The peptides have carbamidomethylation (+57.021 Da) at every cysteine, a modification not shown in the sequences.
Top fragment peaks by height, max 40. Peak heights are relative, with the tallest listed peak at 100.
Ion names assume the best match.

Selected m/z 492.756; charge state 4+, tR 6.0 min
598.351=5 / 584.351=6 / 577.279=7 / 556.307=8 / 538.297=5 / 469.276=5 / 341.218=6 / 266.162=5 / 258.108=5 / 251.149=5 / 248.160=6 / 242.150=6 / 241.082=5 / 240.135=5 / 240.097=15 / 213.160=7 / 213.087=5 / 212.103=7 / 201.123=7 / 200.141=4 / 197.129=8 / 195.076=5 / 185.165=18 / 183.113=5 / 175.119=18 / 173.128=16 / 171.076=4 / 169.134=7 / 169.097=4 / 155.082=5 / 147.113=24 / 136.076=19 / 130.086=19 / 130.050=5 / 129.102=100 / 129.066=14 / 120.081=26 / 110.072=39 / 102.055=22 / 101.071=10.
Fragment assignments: {"Q immonium": 101.071, "E immonium": 102.055, "H immonium": 110.072, "y1-H2O": 129.102, "y1-NH3": 130.086, "y1": 147.113, "a2": 185.165, "b2": 213.160, "y2": 248.160, "b3": 341.218, "b4": 469.276, "b5-H2O": 538.297, "b5": 556.307, "y10-NH3++": 577.279, "y5": 584.351}
Leading candidate: VIQQSLEQEEAEHKATK
Est. probability: 0.90
Modified residues: none
Explained intensity: 57%
Backbone bonds with an ion: 7 of 16
From protein: Rho-associated protein kinase 2 (ROCK2, O75116)
Organism: Homo sapiens
Precursor neutral mass: 1966.995 Da

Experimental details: The biological source of the sample is Homo sapiens. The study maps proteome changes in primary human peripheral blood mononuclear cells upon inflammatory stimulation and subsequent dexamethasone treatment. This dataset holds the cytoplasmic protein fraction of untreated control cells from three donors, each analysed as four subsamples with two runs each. Recorded for this sample: material: peripheral blood mononuclear cells; treatment: untreated control; extract: cytoplasmic proteins; method: LC-MS/MS, Q Exactive. Proteins were proteolysed with trypsin. Fragmentation technique: HCD.